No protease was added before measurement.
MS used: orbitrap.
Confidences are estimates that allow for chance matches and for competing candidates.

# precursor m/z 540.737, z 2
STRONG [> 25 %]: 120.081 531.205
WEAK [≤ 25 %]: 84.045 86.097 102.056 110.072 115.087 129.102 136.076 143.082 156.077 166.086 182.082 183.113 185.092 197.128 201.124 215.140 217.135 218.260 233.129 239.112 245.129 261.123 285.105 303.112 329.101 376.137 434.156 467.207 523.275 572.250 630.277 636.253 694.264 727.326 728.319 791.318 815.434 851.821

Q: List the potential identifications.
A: AAFPYPMM[Oxidation]H (near certain)

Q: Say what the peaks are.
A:
H immonium	110.072
a2	115.087
F immonium	120.081
Y immonium	136.076
b2	143.082
y1	156.077
internal-FP-CO	217.135
internal-PY-CO	233.129
y2-CH4SO	239.112
internal-FP	245.129
internal-PY	261.123
y2	303.112
internal-PMM[Oxidation]	376.137
y3	434.156
y4-CH4SO	467.207
y4	531.205
internal-PYPMM[Oxidation]	636.253
y5	694.264
y6-CH4SO	727.326
y6	791.318

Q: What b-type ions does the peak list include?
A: b2.

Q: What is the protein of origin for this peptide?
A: UPF0461 protein C5orf24 (C5orf24, Q7Z6I8), residues 161 to 169.

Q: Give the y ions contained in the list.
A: y1, y2, y3, y4, y5 and y6.

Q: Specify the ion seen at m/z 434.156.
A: m/z 434.156 is y3: the last 3 residues (MMH), charge 1+.